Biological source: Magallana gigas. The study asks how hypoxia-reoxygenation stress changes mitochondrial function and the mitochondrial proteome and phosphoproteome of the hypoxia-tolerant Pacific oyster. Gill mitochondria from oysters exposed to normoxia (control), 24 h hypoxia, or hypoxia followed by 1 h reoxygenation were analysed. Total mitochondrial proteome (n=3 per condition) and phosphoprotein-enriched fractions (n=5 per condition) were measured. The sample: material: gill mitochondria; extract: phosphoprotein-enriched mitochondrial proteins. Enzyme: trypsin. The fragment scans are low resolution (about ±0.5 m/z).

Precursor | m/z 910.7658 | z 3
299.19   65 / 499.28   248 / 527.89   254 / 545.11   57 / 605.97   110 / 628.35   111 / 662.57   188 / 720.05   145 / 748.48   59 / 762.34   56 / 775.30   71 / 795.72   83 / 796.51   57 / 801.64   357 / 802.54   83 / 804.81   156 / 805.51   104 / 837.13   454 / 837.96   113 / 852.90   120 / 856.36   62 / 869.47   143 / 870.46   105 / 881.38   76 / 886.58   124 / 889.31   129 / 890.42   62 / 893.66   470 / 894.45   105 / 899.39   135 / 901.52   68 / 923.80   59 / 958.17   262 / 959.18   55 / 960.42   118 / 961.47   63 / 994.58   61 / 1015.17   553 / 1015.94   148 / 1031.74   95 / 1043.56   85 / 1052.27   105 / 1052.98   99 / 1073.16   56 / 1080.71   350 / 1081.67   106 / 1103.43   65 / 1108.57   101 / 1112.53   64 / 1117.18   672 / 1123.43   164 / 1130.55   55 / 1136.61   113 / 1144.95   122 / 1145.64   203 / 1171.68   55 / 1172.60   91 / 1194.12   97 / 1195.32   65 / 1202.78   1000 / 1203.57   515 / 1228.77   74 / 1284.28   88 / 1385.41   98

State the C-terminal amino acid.
Arginine, i.e. R.

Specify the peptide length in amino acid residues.
Residues: 23.

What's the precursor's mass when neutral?
The value is 2729.276 Da, the product of (m/z − 1.00728) and 3.

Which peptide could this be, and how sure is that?
* YYDEMNELAYDLGVPNRVVQADR (near certain, 99%)

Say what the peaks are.
299.19 a2, 527.89 y9++, 605.97 y11++, 662.57 y12++, 720.05 y13++, 801.64 y14++, 837.13 y15++, 893.66 y16++, 958.17 y17++, 1015.17 y18++, 1080.71 y19++, 1144.95 y20++, 1202.78 y21++, 1284.28 y22++

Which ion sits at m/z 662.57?
The annotation at m/z 662.57 is y12++, which stands for the last 12 residues (LGVPNRVVQADR), charge 2+.